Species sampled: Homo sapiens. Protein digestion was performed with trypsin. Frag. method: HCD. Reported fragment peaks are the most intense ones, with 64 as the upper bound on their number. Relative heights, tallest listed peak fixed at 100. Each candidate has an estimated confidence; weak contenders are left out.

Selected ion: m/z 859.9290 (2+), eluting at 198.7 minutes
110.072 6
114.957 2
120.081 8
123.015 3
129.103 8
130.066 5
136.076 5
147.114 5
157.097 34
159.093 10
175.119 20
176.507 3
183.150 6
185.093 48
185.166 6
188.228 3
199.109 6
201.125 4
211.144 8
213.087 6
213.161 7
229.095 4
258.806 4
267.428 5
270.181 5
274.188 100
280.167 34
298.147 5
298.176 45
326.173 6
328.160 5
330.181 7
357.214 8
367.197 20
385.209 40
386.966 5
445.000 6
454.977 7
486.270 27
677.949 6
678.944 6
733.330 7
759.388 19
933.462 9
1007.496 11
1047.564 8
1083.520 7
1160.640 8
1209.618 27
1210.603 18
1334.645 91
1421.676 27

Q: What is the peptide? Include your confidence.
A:
1. SPLSPTETFSWPDVR (confidence 0.99)

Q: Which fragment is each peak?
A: 120.081 [immonium F] | 157.097 [a2] | 159.093 [immonium W] | 175.119 [y1] | 183.150 [int(PL-28)] | 185.093 [b2] | 199.109 [int(PT)] | 201.125 [int(LS)] | 211.144 [int(PL)] | 213.087 [int(PD)] | 270.181 [a3] | 274.188 [y2] | 280.167 [b3-18] | 298.176 [b3] | 357.214 [a4] | 367.197 [b4-18] | 385.209 [b4] | 486.270 [y4] | 759.388 [y6] | 1007.496 [y8] | 1334.645 [y11] | 1421.676 [y12]

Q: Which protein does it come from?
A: Pleckstrin homology domain-containing family G member 3 (PLEKHG3, A1L390), residues 1037 to 1051.